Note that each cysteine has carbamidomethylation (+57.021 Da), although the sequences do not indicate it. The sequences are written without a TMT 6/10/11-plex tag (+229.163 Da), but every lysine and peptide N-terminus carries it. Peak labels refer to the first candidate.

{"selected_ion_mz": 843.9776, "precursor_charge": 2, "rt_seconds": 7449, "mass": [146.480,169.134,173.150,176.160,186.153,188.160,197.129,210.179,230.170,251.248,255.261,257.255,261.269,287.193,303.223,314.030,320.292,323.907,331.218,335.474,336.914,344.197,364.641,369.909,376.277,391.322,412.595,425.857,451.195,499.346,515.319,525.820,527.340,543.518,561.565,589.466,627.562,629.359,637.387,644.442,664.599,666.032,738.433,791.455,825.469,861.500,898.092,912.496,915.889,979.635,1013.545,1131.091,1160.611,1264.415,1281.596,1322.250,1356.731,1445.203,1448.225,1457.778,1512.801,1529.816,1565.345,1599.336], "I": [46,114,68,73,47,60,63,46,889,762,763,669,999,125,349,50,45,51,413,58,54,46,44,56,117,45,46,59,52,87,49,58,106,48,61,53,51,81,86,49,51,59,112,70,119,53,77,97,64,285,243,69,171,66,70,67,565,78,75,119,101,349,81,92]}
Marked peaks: 376.277 = y(1) +K, 637.387 = y(3) +FN, 738.433 = y(4) +T, 825.469 = y(5) +S, 912.496 = y(6) +S, 1013.545 = y(7) +T, 1160.611 = y(8) +F, 1356.731 = y(10) +PV, 331.218 = b(1) +T, 527.340 = b(3) +PV, 303.223 = a(1), 499.346 = a(3), 344.197 = int. PVF, 230.170 = tag ion
Ranked matches:
  TPVFTSSTFNK 99%
Elemental formula: C72[13C]8H125N15[15N]2O22 | Error: +0.7 ppm | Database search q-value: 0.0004 | Protein match: Serine racemase (MGAL_10B036410, A0A8B6D8G7) | Protein positions: 24-34 | Species: Mytilus galloprovincialis | Precursor neutral mass: 1685.941 Da | Order not shown by the fragments: P2-V3, F9-N10

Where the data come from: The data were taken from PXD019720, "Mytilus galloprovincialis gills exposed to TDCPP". Taxonomy: Mytilus galloprovincialis. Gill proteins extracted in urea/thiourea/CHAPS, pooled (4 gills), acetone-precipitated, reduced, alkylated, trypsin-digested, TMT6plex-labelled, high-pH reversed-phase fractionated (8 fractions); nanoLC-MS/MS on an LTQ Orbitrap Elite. enzyme=trypsin. What were the spectra measured on? LTQ Orbitrap Elite.